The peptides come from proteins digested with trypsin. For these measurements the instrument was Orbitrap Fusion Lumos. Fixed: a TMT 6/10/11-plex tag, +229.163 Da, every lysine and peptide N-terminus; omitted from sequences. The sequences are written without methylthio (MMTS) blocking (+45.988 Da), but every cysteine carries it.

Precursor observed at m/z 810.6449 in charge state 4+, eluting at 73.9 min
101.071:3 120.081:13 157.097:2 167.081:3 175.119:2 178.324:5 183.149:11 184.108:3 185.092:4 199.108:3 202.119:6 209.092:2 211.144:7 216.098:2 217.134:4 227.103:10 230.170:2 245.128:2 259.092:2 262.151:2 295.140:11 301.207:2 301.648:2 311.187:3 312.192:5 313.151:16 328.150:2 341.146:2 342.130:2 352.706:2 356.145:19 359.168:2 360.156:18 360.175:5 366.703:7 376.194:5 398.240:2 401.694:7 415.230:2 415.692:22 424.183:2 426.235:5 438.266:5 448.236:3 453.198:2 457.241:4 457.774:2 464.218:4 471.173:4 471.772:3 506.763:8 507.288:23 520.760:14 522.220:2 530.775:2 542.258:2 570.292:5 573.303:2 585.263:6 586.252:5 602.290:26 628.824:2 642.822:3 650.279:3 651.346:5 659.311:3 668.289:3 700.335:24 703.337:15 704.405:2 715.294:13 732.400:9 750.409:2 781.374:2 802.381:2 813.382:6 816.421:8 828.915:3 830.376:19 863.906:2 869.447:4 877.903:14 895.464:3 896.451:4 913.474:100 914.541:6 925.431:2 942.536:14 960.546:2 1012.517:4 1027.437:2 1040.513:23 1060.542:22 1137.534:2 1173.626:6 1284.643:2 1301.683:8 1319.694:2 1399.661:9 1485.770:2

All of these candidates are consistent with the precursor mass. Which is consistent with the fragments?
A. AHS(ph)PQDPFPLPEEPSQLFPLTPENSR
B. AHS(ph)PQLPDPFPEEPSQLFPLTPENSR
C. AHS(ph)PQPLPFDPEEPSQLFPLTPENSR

C, namely AHS(ph)PQPLPFDPEEPSQLFPLTPENSR. Series b and y, matched ions: 23 for A, 25 for B and 28 for C.

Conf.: firm, 99%
Ions assigned: 913.474 y8; 602.290 y5; 700.335 b10^2; 507.288 b3-98; 1040.513 b7; 415.692 b5^2; 1060.542 y9; 356.145 internal PEE; 830.376 b5; 360.156 internal PFD; 313.151 internal PSQ; 703.337 y6; 520.760 b7^2; 877.903 b13^2; 942.536 b7-98; 120.081 imm. F; 715.294 internal PFDPEE; 183.149 internal PL-28; 295.140 internal PSQ-18; 227.103 internal PE; 732.400 b5-98; 1399.661 b10; 816.421 y7; 1301.683 y11; 366.703 b5-98^2; 211.144 internal PL; 1173.626 y10; 813.382 b12^2; 585.263 y5-17; 312.192 internal PLT; 426.235 internal PSQL; 376.194 y3; 586.252 internal PFDPE; 570.292 internal PLPFD; 438.266 b2; 651.346 y11^2; 457.241 y8^2; 464.218 b6^2; 185.092 internal PS; 896.451 y8-17; 1012.517 a7; 217.134 internal PF-28; 471.173 internal DPEE; 101.071 imm. Q; 199.108 internal TP; 828.915 b13-98^2; 642.822 b9^2; 668.289 internal PEEPSQ; 895.464 y8-18; 448.236 y8-18^2; 471.772 b7-98^2; 167.081 internal PS-18; 245.128 internal PF; 342.130 internal DPE; 216.098 internal SQ; 1284.643 b9; 301.648 y5^2; 209.092 internal PE-18; 175.119 y1; 359.168 y3-17; 341.146 internal PEN; 301.207 b1; 157.097 internal PS-28; 530.775 y9^2; 259.092 internal EE; 1485.770 y13; 328.150 internal TPE; 453.198 internal PEEP; 230.170 tag ion; 415.230 b6-98^2; 262.151 y2; 573.303 internal PSQLF; 802.381 a5